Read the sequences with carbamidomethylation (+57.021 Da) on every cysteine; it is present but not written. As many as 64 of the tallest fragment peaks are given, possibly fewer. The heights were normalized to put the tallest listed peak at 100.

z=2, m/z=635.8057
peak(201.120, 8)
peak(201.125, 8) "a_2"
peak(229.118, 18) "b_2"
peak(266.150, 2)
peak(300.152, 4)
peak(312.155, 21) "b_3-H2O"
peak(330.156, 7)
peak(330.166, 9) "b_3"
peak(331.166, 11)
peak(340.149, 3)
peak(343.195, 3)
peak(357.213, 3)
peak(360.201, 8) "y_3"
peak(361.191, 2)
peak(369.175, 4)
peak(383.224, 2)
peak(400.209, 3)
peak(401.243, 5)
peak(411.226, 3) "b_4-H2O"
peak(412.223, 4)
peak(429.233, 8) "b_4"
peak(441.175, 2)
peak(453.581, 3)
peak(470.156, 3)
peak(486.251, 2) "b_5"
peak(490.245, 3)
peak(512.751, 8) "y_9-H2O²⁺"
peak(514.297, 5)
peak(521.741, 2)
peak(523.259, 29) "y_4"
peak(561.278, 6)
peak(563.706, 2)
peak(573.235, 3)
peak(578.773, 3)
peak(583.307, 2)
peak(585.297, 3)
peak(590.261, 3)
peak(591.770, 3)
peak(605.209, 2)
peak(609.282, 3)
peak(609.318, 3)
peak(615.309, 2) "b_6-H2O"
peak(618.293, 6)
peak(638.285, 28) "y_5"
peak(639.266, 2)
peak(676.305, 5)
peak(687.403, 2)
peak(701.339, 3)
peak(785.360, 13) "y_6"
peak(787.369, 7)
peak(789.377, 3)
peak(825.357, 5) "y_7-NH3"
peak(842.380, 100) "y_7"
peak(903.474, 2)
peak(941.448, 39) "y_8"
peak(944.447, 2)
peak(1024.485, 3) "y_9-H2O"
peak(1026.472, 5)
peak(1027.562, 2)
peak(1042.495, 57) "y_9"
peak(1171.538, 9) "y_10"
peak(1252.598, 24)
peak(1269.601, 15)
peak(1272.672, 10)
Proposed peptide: VETVGFDYGQR
Confidence in the match: 99%
Error: -1.7 ppm
Intensity explained: 65%
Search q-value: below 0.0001
Protein match: 7-cyano-7-deazaguanine synthase (queC, B8H3X3)
Species: Caulobacter vibrioides
Observed mass: 1269.597 Da
Order taken from the database: G9-R11

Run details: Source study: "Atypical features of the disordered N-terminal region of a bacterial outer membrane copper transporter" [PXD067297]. The origin of the sample is Caulobacter vibrioides NA1000. Sample details: strain: NA1000; medium: PYE. Digestion was done with trypsin. The peptides were measured on timsTOF Pro.